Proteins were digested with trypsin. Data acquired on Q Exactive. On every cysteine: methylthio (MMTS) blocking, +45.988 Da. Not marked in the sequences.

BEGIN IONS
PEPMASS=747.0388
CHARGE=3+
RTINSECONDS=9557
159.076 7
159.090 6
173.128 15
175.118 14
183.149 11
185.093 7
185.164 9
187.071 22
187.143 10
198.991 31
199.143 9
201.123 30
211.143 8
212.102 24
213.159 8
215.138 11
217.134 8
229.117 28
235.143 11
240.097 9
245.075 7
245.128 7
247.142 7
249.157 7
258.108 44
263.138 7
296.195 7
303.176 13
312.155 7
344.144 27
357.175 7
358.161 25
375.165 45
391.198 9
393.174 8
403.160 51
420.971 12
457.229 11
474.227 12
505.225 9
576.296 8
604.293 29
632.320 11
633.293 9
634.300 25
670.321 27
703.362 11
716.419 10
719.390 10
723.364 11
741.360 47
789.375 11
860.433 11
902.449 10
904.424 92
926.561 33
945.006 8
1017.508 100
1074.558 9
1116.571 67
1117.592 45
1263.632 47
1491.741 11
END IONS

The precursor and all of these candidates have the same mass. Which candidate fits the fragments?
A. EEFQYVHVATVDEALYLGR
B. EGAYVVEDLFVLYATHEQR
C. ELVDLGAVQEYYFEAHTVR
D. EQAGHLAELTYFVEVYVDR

Answer: B
How many b and y ions does each candidate match? 1 for A, 13 for B, 2 for C and 2 for D.

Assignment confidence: confident, 99%
What each peak is: 159.08 = a2, 175.12 = y1, 185.16 = internal-VL-28, 187.07 = b2, 199.14 = internal-VV, 201.12 = internal-VE-28, 213.16 = internal-VL, 229.12 = internal-VE, 235.14 = internal-YV-28, 240.10 = b3-18, 245.08 = internal-ED, 247.14 = internal-FV, 258.11 = b3, 263.14 = internal-YV, 303.18 = y2, 344.14 = internal-VED, 358.16 = internal-EDL, 391.20 = internal-GAYV, 403.16 = b4-18, 457.23 = internal-VEDL, 505.23 = internal-EDLF, 632.32 = y10^2, 670.32 = y5, 741.36 = y6, 860.43 = y14^2, 904.42 = y7, 1017.51 = y8, 1116.57 = y9, 1263.63 = y10, 1491.74 = y12